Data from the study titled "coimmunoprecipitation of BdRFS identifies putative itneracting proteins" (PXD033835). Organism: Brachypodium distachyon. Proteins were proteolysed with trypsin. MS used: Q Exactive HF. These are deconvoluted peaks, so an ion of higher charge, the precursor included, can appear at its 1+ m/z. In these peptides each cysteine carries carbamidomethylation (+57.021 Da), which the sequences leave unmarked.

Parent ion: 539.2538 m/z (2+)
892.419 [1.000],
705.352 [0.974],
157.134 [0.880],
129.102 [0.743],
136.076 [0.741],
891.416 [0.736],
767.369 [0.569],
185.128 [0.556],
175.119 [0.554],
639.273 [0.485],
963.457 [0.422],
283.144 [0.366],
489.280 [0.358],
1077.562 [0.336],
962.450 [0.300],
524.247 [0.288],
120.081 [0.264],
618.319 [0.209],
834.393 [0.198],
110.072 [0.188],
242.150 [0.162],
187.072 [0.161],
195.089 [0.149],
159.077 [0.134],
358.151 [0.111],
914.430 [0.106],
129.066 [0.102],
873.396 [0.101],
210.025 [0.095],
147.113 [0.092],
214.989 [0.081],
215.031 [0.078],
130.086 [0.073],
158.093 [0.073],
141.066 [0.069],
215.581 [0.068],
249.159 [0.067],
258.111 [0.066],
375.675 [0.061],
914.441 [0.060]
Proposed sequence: YFKDAYDR 0.99
Elemental formula: C50H68N12O15
Calculated monoisotopic mass: 1076.4927 Da
Backbone bonds with an ion: 5 of 7
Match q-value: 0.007
Measured neutral mass: 1076.493 Da
Order not shown by the fragments: A5-D7
Labelled peaks:
175.119 y1+ +R
524.247 y4+ +AYD
639.273 y5+ +D
767.369 y6+ +K
914.441 y7+ +F
158.093 y1-NH3+
375.675 y6-NH3++
283.144 a2+
120.081 immonium F
136.076 immonium Y